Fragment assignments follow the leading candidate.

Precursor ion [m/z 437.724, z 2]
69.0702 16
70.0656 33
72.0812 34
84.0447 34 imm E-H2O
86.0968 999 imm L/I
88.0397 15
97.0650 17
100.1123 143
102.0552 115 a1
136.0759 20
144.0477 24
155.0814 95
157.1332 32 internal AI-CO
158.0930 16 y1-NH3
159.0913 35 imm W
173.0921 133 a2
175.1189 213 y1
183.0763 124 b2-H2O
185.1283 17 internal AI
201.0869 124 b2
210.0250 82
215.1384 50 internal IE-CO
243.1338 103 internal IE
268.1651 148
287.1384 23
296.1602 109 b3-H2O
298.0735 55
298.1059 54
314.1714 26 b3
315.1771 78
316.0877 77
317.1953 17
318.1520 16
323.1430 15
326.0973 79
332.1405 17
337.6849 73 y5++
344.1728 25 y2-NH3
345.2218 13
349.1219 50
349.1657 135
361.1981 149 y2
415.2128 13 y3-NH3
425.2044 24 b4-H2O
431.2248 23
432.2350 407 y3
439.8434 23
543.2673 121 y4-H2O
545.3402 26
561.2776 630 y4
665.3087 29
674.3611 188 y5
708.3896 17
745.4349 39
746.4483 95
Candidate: EAIEAWR [99%]
Organism: Synechocystis sp. | Residues the ladder does not order: E1-A2

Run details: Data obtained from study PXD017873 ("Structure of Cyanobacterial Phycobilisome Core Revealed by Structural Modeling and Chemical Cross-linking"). Source species: Synechocystis sp. PCC 6803 substr. GT-S. Sample details: treatment: BS3 chemical cross-linking. The peptides result from digestion with trypsin. Spectra from Q Exactive HF.